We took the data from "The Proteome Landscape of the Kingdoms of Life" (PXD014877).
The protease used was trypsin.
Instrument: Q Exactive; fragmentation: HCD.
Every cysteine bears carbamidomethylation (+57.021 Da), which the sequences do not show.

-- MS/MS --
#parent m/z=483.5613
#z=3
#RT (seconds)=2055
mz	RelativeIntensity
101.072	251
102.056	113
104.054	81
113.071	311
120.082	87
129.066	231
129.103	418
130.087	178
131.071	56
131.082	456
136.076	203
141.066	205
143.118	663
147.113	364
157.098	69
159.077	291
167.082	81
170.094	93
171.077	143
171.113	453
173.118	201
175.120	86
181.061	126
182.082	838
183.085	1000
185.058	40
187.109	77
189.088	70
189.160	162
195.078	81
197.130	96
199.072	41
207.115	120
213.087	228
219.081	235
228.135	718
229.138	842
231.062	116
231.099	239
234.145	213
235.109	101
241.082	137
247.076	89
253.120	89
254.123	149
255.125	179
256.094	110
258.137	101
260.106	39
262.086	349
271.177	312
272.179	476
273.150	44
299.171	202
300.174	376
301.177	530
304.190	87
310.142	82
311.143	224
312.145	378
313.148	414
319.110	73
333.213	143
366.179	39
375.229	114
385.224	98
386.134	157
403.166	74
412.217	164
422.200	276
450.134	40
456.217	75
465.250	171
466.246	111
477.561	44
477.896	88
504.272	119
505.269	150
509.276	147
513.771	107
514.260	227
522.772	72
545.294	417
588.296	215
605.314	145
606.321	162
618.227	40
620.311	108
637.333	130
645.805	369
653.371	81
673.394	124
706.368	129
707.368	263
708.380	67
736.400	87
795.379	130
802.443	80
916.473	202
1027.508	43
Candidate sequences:
#1 GTDMQNEKPDVSK, 99%
Formula: C58H97N17O24S
Precursor error: +0.5 ppm
Cleavages seen: 9 of 12
From protein: C-Jun-amino-terminal kinase-interacting protein 4 (SPAG9, A0A8V1AMS4)
Annotation: 101.072 -> immonium Q | 102.056 -> immonium E | 104.054 -> immonium M | 129.103 -> y1-H2O | 130.087 -> y1-NH3 | 131.082 -> a2 | 141.066 -> b2-H2O | 147.113 -> y1 | 159.077 -> b2 | 234.145 -> y2 | 256.094 -> b3-H2O | 273.150 -> y5 2+ | 333.213 -> y3 | 477.561 -> precursor-H2O 3+ | 513.771 -> y9-H2O 2+ | 514.260 -> y9-NH3 2+ | 522.772 -> y9 2+ | 545.294 -> y5 | 588.296 -> y10 2+ | 645.805 -> y11 2+ | 673.394 -> y6 | 916.473 -> y8 | 1027.508 -> y9-NH3